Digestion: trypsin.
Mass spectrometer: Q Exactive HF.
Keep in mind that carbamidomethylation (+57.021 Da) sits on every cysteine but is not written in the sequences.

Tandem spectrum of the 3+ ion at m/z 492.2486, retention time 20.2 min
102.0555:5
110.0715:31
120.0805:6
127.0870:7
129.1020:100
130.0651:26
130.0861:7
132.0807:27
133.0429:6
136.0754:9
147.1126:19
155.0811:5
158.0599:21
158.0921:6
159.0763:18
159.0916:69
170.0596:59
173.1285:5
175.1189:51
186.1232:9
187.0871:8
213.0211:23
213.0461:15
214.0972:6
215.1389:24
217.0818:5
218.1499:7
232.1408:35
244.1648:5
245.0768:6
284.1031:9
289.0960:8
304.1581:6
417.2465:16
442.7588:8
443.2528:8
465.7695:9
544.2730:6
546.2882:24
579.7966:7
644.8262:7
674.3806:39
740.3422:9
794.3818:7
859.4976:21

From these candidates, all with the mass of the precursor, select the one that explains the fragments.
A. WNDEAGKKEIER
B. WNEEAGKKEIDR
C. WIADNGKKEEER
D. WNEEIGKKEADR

It is A, WNDEAGKKEIER.

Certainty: secure
Ions assigned: 102.0555 -> imm. E; 158.0921 -> y1-17; 159.0916 -> imm. W; 175.1189 -> y1; 284.1031 -> b2-17; 304.1581 -> y2; 417.2465 -> y3; 465.7695 -> y8^2; 546.2882 -> y4; 644.8262 -> y11^2; 674.3806 -> y5; 859.4976 -> y7